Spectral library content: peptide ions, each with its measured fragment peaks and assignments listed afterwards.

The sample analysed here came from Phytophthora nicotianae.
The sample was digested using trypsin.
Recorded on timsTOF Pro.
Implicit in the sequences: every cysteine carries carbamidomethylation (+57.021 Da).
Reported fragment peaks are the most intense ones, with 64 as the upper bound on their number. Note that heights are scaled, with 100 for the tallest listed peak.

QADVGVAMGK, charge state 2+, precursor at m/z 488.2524
mz: 272.1290, int: 3
mz: 291.1300, int: 2
mz: 297.1270, int: 6
mz: 326.3090, int: 2
mz: 331.1870, int: 2 y7++
mz: 335.1740, int: 9 y3
mz: 337.1690, int: 2
mz: 354.6810, int: 2
mz: 369.1770, int: 5
mz: 376.2050, int: 2
mz: 397.1710, int: 6 b4-NH3
mz: 406.2140, int: 5 y4
mz: 409.2160, int: 2
mz: 412.1990, int: 2
mz: 415.1580, int: 2
mz: 418.1630, int: 2
mz: 422.9740, int: 3
mz: 425.2260, int: 2
mz: 448.1890, int: 2
mz: 453.2090, int: 9 b5-H2O
mz: 454.1960, int: 5 b5-NH3
mz: 471.2110, int: 3 b5
mz: 480.2450, int: 6
mz: 505.2780, int: 15 y5
mz: 525.2660, int: 4
mz: 527.2510, int: 3
mz: 551.2910, int: 2
mz: 553.2760, int: 15
mz: 562.3040, int: 72 y6
mz: 564.3020, int: 3
mz: 573.2720, int: 6
mz: 607.3110, int: 3
mz: 623.3210, int: 5 b7-H2O
mz: 624.3190, int: 8
mz: 626.2880, int: 3
mz: 630.2930, int: 3
mz: 632.3600, int: 2
mz: 641.3330, int: 3 b7
mz: 644.3090, int: 3
mz: 661.3710, int: 9 y7
mz: 677.3150, int: 2
mz: 684.3970, int: 3
mz: 696.2860, int: 2
mz: 696.4150, int: 3
mz: 719.3560, int: 2
mz: 754.3520, int: 5 b8-H2O
mz: 758.4090, int: 3
mz: 760.3810, int: 2
mz: 776.3960, int: 26 y8
mz: 778.3810, int: 3
mz: 788.4280, int: 3
mz: 811.3850, int: 10 b9-H2O
mz: 828.4030, int: 3
mz: 831.4150, int: 3
mz: 847.4350, int: 15 y9
mz: 861.4490, int: 3
mz: 877.4470, int: 3
mz: 886.3920, int: 3
mz: 889.3260, int: 2
mz: 939.4700, int: 4
mz: 957.4800, int: 100
mz: 960.4450, int: 2
mz: 1103.5580, int: 5
mz: 1288.7230, int: 6
Conf.: 99%

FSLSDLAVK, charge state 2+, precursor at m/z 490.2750
mz: 246.1810, int: 1 y2
mz: 316.1470, int: 3
mz: 317.2210, int: 4 y3
mz: 330.1840, int: 2 b3-H2O
mz: 369.1750, int: 1
mz: 373.1990, int: 2
mz: 385.1840, int: 3
mz: 387.1900, int: 3 int(SDLA)
mz: 403.1860, int: 2 int(SLSD)
mz: 413.1700, int: 2
mz: 429.2380, int: 2 int(LSDL)
mz: 430.3090, int: 2
mz: 472.2770, int: 2
mz: 474.2250, int: 2
mz: 481.7800, int: 1
mz: 486.2570, int: 2
mz: 488.2590, int: 1
mz: 498.2590, int: 3
mz: 500.2720, int: 8
mz: 528.3130, int: 1
mz: 545.3300, int: 7 y5
mz: 551.2780, int: 2
mz: 554.3240, int: 1
mz: 569.2950, int: 6
mz: 571.3480, int: 2
mz: 573.2870, int: 1
mz: 581.3320, int: 2
mz: 587.3040, int: 8
mz: 599.3430, int: 2
mz: 614.3530, int: 2 y6-H2O
mz: 632.3620, int: 78 y6
mz: 645.3310, int: 2 b6-H2O
mz: 668.3650, int: 2
mz: 686.3760, int: 3
mz: 727.4440, int: 2
mz: 745.4460, int: 97 y7
mz: 745.6210, int: 1
mz: 814.4680, int: 11 y8-H2O
mz: 832.4770, int: 100 y8
mz: 842.4670, int: 8
mz: 884.4520, int: 1
mz: 979.5480, int: 4 prec
mz: 1399.6689, int: 1
mz: 1673.0640, int: 1
Conf.: 99%